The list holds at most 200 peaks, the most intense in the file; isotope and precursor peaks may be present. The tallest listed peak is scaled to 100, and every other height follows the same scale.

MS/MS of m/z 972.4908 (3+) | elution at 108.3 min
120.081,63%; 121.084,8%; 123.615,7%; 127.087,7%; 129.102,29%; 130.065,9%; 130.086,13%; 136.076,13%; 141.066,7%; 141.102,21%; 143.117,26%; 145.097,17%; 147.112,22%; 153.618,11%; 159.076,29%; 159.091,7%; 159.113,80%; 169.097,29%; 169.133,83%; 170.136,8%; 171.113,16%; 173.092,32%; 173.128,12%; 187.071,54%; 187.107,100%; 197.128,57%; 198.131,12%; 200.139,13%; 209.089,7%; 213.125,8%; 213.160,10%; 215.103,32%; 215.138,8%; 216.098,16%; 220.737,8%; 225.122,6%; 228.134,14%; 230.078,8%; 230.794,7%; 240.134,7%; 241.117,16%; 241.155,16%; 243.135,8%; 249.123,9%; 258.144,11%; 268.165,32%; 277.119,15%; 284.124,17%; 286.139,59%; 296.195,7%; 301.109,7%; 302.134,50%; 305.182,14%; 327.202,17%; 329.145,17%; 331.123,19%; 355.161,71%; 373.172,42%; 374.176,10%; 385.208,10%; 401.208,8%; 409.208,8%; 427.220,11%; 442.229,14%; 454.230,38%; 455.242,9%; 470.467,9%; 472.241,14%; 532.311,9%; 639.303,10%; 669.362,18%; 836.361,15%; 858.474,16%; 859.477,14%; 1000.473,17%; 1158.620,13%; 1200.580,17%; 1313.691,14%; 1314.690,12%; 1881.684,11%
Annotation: b2 (187.107) | a2 (159.113) | immonium F (120.081) | internal VDA (286.139) | internal SVD (302.134) | internal SVDA (373.172) | b5-H2O (454.230) | b3-H2O (268.165) | y1-H2O (129.102) | b2-H2O (169.097) | y1 (147.112) | internal SQD (331.123) | y6 (669.362) | y11 (1200.580) | internal DVN (329.145) | internal VNL (327.202) | internal SVD-H2O (284.124) | y9 (1000.473) | y3 (305.182) | internal DVNL (442.229) | y12 (1313.691) | b5 (472.241) | y1-NH3 (130.086) | y2-H2O (200.139) | y12 13C (1314.690) | y5-NH3++ (258.144) | internal VDAV (385.208) | internal SVDA 13C (374.176) | y5 (532.311) | b4 (401.208) | immonium F 13C (121.084)
Top candidate: VSVDAVSQDVNLVFELTVTDDHNLSAK
How sure: 0.90
Not ruled out: none
Modified residues: none
Backbone bonds with an ion: 10 of 26
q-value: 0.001
Precursor neutral mass: 2914.451 Da

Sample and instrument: Species in the dataset: Aeromonas bestiarum and Aeromonas rivuli. The sample: strain: DSM 13956; material: culture supernatant (secretome); medium: M9 minimal medium with amorphous chitin 0.5 g/L. The peptides result from digestion with trypsin. Spectra from Q Exactive HF, fragmentation method HCD.